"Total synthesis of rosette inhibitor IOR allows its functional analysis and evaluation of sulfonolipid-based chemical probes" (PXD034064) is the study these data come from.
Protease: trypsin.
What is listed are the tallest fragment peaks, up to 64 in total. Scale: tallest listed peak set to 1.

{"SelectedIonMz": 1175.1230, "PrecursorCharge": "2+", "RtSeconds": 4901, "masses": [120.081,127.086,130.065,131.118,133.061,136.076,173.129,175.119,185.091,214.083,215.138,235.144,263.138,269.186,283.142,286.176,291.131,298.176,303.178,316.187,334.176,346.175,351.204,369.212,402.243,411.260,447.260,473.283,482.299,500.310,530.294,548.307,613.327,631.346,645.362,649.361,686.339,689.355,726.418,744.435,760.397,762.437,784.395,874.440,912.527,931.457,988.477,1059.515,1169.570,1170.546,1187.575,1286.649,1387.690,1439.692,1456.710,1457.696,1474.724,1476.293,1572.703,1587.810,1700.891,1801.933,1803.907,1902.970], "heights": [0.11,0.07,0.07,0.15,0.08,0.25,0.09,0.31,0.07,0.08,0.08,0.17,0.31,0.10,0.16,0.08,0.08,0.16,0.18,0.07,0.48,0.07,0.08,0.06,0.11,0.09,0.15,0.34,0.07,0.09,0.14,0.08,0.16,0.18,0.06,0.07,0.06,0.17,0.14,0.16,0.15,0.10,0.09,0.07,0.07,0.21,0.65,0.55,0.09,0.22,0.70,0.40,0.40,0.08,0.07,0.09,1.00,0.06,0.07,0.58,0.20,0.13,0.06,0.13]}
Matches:
1) YVALTTLLSTVQAGGNASEAVQR (99%)
Formula: C101H169N29O35 | Monoisotopic mass: 2348.2336 Da | Backbone bonds with an ion: 20 of 22 | Residues the ladder does not order: Y1-V2, S18-E19
Assigned peaks: Imm-Y = 136.076, y1 = 175.119, internal LT = 215.138, a2 = 235.144, b2 = 263.138, internal ALT = 286.176, internal LTT-H2O = 298.176, y2 = 303.178, internal LTT = 316.187, b3 = 334.176, y3 = 402.243, b4 = 447.260, y4 = 473.283, b5-H2O = 530.294, b5 = 548.307, b6-H2O = 631.346, b6 = 649.361, y6 = 689.355, b7-H2O = 744.435, y7 = 760.397, b7 = 762.437, y8 = 874.440, y9 = 931.457, y10 = 988.477, y11 = 1059.515, y12-H2O = 1169.570, y12-NH3 = 1170.546, y12 = 1187.575, y13 = 1286.649, y14 = 1387.690, y15-H2O = 1456.710, y15-NH3 = 1457.696, y15 = 1474.724, y16 = 1587.810, y17 = 1700.891, y18 = 1801.933, y19 = 1902.970